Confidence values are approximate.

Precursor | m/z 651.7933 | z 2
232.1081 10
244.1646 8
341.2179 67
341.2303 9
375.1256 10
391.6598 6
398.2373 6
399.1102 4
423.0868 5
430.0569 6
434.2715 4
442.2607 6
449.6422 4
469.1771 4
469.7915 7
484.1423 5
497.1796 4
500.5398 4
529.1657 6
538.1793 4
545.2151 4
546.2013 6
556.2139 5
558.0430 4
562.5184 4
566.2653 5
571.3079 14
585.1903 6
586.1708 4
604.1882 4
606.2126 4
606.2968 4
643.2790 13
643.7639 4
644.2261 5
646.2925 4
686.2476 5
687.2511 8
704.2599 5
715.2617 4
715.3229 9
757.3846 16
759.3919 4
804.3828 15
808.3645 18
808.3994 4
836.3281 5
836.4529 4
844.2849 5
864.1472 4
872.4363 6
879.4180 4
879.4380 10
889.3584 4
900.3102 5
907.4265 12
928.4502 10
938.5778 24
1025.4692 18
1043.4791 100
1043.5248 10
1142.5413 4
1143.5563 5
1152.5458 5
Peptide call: C(+57.02)VDGNWETPPK
Reliability: 99%
Modified residues: carbamidomethylation on C1
Formula: C56H83N15O19S
Monoisotopic mass: 1301.5710 Da
Precursor error: +0.8 ppm
Matched intensity: 48%
Bonds covered: 8 of 10
Neutral mass: 1301.572 Da
What each peak is:
a2+: 232.1081
y2+: 244.1646
y3+: 341.2179
y4+: 442.2607
b5-NH3+: 529.1657
b5+: 546.2013
y5+: 571.3079
parent-NH3++: 643.2790
y6+: 757.3846
b7-NH3+: 844.2849
y8+: 928.4502
y9-H2O+: 1025.4692
y9+: 1043.4791
y10+: 1142.5413

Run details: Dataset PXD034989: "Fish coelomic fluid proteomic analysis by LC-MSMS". Protease for the digest: trypsin. These spectra were measured on timsTOF Pro.